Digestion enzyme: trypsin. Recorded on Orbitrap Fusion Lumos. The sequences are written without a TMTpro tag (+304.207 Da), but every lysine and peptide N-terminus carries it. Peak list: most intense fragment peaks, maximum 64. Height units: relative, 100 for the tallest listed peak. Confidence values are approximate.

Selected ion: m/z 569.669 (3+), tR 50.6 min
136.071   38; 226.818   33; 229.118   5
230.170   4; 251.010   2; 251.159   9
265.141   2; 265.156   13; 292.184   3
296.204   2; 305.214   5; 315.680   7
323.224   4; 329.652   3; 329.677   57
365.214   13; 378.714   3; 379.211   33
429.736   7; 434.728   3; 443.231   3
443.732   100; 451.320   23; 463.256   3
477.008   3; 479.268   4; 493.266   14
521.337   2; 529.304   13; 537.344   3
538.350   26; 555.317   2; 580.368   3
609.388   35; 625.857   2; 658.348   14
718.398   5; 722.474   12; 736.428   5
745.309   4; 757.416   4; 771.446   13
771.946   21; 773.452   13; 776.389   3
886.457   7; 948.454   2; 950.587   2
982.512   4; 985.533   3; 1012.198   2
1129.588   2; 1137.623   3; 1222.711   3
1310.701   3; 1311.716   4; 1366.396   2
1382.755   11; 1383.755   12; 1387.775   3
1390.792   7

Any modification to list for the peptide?
No, none.

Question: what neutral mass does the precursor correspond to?
Result 1705.985 Da; calc: (m/z − 1.00728) × 3.

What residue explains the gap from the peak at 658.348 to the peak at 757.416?
A residue mass of 99.068, that of valine (V), matches the observed gap of 99.068.

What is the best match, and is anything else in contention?
SHEVEVIASK
Match confidence: very strong
Lower-ranked matches: none

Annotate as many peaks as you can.
EV internal (229.12) | b(2)^2 (265.16) | intact tag (305.21) | b(3)^2 (329.68) | b(4)^2 (379.21) | b(5)-H2O^2 (434.73) | b(5)^2 (443.73) | y(1) (451.32) | b(6)^2 (493.27) | b(2) (529.30) | y(2) (538.35) | y(3) (609.39) | b(3) (658.35) | y(4) (722.47) | b(4) (757.42) | b(5) (886.46) | y(6) (950.59) | b(6) (985.53)

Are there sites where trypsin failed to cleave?
No.

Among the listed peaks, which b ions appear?
b2, b3, b4, b5 and b6.